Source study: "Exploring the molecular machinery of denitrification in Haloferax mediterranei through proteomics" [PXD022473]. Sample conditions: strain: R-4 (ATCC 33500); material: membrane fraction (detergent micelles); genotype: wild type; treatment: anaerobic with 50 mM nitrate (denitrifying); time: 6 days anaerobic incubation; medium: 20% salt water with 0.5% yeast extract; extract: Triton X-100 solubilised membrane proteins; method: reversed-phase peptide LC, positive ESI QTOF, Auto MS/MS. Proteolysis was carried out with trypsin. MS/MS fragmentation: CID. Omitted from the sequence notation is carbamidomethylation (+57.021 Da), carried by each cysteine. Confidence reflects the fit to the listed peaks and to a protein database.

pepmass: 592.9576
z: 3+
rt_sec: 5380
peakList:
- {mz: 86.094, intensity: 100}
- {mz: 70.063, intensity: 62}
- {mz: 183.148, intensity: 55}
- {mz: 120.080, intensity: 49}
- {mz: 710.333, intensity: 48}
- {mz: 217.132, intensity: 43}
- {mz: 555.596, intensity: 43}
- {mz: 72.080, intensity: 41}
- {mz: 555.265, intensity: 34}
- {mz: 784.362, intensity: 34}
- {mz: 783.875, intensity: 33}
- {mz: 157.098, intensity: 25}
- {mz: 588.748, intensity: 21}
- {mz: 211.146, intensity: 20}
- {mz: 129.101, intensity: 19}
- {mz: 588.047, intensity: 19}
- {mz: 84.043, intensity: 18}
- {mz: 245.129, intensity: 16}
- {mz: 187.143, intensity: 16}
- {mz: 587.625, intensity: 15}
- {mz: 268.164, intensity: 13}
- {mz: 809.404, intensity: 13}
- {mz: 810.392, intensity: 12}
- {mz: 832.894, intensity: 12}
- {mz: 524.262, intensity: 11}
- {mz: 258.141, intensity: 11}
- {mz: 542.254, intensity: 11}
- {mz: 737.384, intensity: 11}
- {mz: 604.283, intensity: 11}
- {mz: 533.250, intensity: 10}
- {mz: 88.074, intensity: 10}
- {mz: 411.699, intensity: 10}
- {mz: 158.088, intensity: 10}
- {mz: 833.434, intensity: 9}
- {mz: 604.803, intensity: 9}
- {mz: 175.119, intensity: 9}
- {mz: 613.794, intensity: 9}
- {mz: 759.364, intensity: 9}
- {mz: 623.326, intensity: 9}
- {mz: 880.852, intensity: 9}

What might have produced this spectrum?
LPFPDNHFDAVFAMR, 99%

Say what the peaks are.
imm(L/I) at 86.094; imm(P) at 70.063; a2 at 183.148; imm(F) at 120.080; y12++ at 710.333; y14+++ M+1 at 555.596; imm(V) at 72.080; y14+++ at 555.265; y13++ at 783.875; b2 at 211.146; internal PF at 245.129; y7 at 809.404; y4 at 524.262; b9++ at 542.254; y10++ at 604.283; b9-H2O++ at 533.250; y1 at 175.119; y5 at 623.326